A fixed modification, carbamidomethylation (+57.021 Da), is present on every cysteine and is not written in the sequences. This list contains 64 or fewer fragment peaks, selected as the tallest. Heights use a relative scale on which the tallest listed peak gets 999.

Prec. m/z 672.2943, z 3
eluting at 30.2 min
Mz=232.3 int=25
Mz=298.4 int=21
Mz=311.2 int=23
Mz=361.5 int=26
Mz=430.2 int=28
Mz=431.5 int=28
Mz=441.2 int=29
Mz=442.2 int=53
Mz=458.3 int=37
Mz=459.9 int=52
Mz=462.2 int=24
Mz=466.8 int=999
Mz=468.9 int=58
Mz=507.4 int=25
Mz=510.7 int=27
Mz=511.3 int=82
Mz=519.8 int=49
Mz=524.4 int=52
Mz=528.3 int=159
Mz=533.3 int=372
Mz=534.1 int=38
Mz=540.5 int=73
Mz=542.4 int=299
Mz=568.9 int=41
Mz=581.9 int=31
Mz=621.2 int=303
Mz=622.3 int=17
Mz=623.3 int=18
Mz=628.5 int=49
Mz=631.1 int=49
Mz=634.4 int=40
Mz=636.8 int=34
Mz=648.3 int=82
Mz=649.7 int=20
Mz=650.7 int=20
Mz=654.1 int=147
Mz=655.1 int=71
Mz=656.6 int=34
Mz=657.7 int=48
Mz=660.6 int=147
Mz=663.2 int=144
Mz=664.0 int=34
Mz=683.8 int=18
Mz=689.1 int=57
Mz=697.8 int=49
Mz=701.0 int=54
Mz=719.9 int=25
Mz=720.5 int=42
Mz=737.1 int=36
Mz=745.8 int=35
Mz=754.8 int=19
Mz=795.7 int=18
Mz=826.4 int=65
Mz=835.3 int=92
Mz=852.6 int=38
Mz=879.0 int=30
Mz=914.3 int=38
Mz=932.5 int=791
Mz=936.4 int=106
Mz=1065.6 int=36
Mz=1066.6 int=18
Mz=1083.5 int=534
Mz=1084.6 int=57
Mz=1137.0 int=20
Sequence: NPVDHGTGTGFPDVNCDGR - firm
PTMs: only the fixed ones | Molecular formula: C82H123N27O31S | Matched intensity: 61% | Cleavages seen: 6 of 18 | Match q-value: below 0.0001 | Residues the ladder does not order: N1-V3, D4-G10, D13-V14, N15-D17, G18-R19
What each peak is: {"466.8": "y8++", "932.5": "y8", "1083.5": "b11", "533.3": "b11-H2O++", "621.2": "y5", "542.4": "b11++", "936.4": "b10", "835.3": "y7", "468.9": "b10++", "1084.6": "b11 13C", "697.8": "b14++", "232.3": "y2", "311.2": "b3", "622.3": "y5 13C"}

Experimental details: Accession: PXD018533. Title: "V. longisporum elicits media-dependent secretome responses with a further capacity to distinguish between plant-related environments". Origin (species): Verticillium longisporum. Supernatant proteins precipitated with TCA/acetone, separated by 12% SDS-PAGE, lanes cut into ten slices, in-gel trypsin digestion; C18 PepMap nano-LC with LTQ Velos Pro MS/MS; Proteome Discoverer Sequest/Mascot search, spectral counting. Experimental condition: strain: Vl43; material: culture supernatant (exoproteome); medium: simulated xylem medium; time: 4 days in test medium after 4 days pre-culture. Protein digestion was performed with trypsin. The peptide ions were fragmented by CID; the mass spectrometer was LTQ Orbitrap Velos. The fragment scans are low resolution (about ±0.5 m/z).